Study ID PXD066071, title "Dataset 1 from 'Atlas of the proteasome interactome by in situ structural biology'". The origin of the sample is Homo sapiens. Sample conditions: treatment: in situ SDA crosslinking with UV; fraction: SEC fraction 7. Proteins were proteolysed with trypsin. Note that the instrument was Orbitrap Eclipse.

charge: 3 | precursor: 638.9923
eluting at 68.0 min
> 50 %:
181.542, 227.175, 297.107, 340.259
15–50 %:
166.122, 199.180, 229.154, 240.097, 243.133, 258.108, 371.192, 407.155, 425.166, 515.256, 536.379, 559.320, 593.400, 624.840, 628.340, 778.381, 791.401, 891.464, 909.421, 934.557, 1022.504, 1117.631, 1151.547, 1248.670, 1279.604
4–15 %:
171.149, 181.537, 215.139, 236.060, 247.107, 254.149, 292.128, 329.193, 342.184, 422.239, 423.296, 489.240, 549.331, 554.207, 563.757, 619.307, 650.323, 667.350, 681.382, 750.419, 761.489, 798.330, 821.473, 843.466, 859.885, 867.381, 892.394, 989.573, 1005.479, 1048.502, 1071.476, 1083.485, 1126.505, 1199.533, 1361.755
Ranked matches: {"LILPVGPAGGNQMLEQYD": "99%"}
Mods: none; Elemental formula: C85H135N21O27S; Calculated monoisotopic mass: 1913.9557 Da; Mass error: -0.3 ppm; Intensity explained: 41%; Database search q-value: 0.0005; Protein: Protein-L-isoaspartate(D-aspartate) O-methyltransferase (PCMT1, P22061); Position in protein: 179-196; Observed mass: 1913.955 Da; Peptide ends: one end was not made by the enzyme; Order taken from the database: P4-V5, P7-A8, G9-N11, Y17-D18
Identified fragments:
a2: 199.180
b2: 227.175
int. PVG: 254.149
y2: 297.107
b3: 340.259
int. LEQ: 371.192
y3-H2O: 407.155
int. PVGPA: 422.239
int. ILPV: 423.296
y3: 425.166
b5: 536.379
y4: 554.207
b6: 593.400
b8: 761.489
y6: 798.330
b11: 989.573
b12: 1117.631
b13: 1248.670
b14: 1361.755